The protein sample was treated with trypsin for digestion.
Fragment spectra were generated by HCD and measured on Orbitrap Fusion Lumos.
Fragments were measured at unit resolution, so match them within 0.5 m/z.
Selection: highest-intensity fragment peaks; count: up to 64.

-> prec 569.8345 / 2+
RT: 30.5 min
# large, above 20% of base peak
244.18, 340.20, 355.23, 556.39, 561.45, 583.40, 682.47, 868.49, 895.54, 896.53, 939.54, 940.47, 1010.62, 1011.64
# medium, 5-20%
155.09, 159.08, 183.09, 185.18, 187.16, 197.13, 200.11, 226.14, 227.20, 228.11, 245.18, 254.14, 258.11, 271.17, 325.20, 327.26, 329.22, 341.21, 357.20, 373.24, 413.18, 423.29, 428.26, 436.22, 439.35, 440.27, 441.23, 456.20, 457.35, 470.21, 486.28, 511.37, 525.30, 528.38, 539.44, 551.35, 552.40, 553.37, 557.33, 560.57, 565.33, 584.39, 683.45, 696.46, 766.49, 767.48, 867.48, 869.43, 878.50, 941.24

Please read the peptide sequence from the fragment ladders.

Converting the precursor at m/z 569.8345 (2+) to neutral mass gives 1137.654 Da.

From a start of water plus a proton (19.018), the y ions read from the C-terminal end:
y2 244.18: +225.16 = possibly K/Q + P
y3 373.24: +129.06 = E
y4 486.28: +113.04 = L/I
y5 583.40: +97.12 = P
y6 682.47: +99.07 = V
y7 868.49: +186.02 = W
y8 939.54: +71.05 = A
y9 1010.62: +71.08 = A
Delta (MH+ - last y): 128.04 = K/Q

Start at 1.007 (a proton) and follow the b series from the N-terminus:
b2 200.11: +199.10 = possibly A + K/Q
b3 271.17: +71.06 = A
b4 457.35: +186.18 = W
b5 556.39: +99.04 = V
b7 766.49: +210.10 = possibly L/I + P
b8 895.54: +129.05 = E
From the final b ion to the full peptide (MH+, water subtracted): 225.11 = possibly K/Q + P

Sequence with mass gaps: (K/Q)AAWVPLE<gap 225.16>. Mass does not tell L from I, so L stands for either.

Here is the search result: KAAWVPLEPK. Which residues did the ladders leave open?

- PK: calculated 225.148, observed 225.16
Whole peptide: calculated 1137.655 Da, measured 1137.654.

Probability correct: 0.99
What each peak is:
m/z 159.08: immonium W
m/z 183.09: b2-NH3
m/z 200.11: b2
m/z 226.14: y2-H2O
m/z 244.18: y2
m/z 254.14: b3-NH3
m/z 271.17: b3
m/z 327.26: b6++
m/z 355.23: y3-H2O
m/z 373.24: y3
m/z 439.35: b4-H2O
m/z 440.27: b4-NH3
m/z 457.35: b4
m/z 470.21: y8++
m/z 486.28: y4
m/z 528.38: a5
m/z 539.44: b5-NH3
m/z 556.39: b5
m/z 557.33: b5 M+1
m/z 565.33: y5-H2O
m/z 583.40: y5
m/z 584.39: y5 M+1
m/z 682.47: y6
m/z 683.45: y6 M+1
m/z 766.49: b7
m/z 867.48: a8
m/z 868.49: y7
m/z 869.43: y7 M+1
m/z 878.50: b8-NH3
m/z 895.54: b8
m/z 896.53: b8 M+1
m/z 939.54: y8
m/z 940.47: y8 M+1
m/z 1010.62: y9
m/z 1011.64: y9 M+1